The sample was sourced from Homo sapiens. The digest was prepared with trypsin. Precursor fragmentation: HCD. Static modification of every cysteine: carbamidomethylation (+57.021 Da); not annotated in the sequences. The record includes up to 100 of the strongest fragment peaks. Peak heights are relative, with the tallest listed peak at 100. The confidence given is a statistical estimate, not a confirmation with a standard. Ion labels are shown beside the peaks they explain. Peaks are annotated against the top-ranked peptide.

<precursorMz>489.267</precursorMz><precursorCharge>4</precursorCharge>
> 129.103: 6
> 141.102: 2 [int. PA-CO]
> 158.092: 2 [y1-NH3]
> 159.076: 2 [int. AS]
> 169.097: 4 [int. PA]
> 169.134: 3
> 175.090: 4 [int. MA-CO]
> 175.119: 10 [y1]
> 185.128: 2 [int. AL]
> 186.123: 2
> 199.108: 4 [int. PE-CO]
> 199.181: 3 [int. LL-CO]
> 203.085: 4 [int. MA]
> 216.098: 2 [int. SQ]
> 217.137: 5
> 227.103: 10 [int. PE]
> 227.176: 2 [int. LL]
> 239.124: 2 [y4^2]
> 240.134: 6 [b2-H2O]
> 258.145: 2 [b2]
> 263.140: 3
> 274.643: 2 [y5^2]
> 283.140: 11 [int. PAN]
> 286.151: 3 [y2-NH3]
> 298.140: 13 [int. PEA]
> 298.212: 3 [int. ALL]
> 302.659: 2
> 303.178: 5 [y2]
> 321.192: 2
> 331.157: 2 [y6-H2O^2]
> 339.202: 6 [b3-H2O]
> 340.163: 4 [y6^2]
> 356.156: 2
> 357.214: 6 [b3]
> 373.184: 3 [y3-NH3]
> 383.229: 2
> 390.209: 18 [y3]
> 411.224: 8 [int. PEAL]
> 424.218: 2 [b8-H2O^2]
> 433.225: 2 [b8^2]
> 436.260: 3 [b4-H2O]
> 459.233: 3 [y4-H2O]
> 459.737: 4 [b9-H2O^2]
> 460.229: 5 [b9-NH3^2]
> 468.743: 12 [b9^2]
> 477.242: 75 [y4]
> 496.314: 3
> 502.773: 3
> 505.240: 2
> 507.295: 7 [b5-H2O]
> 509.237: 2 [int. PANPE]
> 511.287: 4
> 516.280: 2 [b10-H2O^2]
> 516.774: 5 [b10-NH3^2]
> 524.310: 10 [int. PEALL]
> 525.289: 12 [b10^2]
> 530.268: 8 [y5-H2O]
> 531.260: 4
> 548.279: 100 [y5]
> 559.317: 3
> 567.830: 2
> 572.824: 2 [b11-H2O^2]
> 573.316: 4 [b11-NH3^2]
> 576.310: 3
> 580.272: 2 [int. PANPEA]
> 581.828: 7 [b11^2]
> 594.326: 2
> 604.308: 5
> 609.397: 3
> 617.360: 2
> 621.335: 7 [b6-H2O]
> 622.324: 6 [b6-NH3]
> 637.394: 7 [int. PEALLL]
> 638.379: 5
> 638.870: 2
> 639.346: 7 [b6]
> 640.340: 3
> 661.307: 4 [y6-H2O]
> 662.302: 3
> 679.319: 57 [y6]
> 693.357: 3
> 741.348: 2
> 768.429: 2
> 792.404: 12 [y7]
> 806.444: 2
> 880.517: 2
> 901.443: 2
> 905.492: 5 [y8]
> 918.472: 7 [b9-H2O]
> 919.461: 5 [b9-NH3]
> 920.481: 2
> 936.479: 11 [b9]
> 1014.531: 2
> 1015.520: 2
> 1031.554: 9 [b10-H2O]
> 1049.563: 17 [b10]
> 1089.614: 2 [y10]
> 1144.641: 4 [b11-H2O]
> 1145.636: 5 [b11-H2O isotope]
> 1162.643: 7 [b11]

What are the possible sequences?
1) EKVPANPEALLLMASSQR (99%)

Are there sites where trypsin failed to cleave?
Number missed: 1, directly after K2.

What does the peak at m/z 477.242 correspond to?
m/z 477.242 represents y4, namely the last 4 residues (SSQR), charge 1+.